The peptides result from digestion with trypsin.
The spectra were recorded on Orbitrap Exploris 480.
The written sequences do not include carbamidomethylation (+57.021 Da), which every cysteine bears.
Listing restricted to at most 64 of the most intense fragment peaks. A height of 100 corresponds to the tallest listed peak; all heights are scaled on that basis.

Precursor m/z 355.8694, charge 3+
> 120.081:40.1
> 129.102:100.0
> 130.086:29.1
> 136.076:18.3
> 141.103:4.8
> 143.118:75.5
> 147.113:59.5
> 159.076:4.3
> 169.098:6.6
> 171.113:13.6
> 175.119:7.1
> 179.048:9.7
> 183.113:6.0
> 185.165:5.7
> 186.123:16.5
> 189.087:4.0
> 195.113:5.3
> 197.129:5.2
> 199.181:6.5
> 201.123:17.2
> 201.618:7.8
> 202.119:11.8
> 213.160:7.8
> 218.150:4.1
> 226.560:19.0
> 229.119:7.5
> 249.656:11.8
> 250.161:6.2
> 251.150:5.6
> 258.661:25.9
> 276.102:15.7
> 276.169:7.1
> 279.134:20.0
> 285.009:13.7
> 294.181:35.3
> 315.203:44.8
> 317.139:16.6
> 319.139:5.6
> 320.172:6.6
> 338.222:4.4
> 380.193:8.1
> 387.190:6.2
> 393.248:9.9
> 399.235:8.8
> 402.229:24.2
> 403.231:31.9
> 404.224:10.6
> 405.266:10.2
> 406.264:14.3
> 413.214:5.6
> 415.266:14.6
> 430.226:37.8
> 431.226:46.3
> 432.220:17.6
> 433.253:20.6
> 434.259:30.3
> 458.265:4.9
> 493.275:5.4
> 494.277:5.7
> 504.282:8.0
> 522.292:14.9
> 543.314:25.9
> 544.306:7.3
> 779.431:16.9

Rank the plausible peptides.
1. TGKSGIEVFK, probability 0.99

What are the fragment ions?
120.081 is Imm-F | 129.102 is y1-H2O | 130.086 is y1-NH3 | 147.113 is y1 | 159.076 is b2 | 197.129 is y3^2 | 276.169 is y2-H2O | 294.181 is y2 | 387.190 is internal-SGIE | 393.248 is y3 | 403.231 is a5 | 413.214 is b5-H2O | 431.226 is b5 | 504.282 is y4-H2O | 522.292 is y4 | 544.306 is b6 | 779.431 is y7

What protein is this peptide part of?
Small ribosomal subunit protein uS7 (rpsG, H9UDA1), residues 53 to 62.

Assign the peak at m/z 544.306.
m/z 544.306 represents b6, namely the first 6 residues (TGKSGI), charge 1+.